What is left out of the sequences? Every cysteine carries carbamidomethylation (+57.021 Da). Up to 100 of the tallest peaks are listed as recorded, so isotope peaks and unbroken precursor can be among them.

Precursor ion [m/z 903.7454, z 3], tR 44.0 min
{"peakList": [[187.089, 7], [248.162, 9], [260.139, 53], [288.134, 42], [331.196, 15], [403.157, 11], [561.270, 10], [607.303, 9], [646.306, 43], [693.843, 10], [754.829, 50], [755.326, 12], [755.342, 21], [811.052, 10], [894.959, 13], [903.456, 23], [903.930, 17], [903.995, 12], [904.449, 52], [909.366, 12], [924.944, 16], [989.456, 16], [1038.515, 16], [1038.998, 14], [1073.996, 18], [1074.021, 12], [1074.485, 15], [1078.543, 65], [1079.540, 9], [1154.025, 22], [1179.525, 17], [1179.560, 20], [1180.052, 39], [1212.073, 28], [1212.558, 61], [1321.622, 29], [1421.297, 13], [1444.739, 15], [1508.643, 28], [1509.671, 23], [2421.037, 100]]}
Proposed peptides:
#1 TWDCAVQVQIPDKEM(ox)VM(ox)PGEDTK (prob. 90%)
Mods: oxidation on M15 and oxidation on M17; Calculated monoisotopic mass: 2708.2132 Da; Bond coverage: 8 of 22; Neutral mass: 2708.214 Da
Labelled peaks: 248.162 = y2 | 260.139 = a2 | 288.134 = b2 | 403.157 = b3 | 646.306 = y6 | 754.829 = y13 2+ | 755.326 = y13 2+ 13C | 924.944 = y16 2+ | 1038.515 = y18 2+ | 1074.021 = y19 2+ | 1154.025 = y20 2+ | 1508.643 = y13

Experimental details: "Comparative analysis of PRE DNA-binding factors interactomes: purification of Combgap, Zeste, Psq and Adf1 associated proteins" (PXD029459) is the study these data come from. This one is from Drosophila melanogaster. Cleaved with trypsin. MS instrument: Orbitrap Fusion Lumos.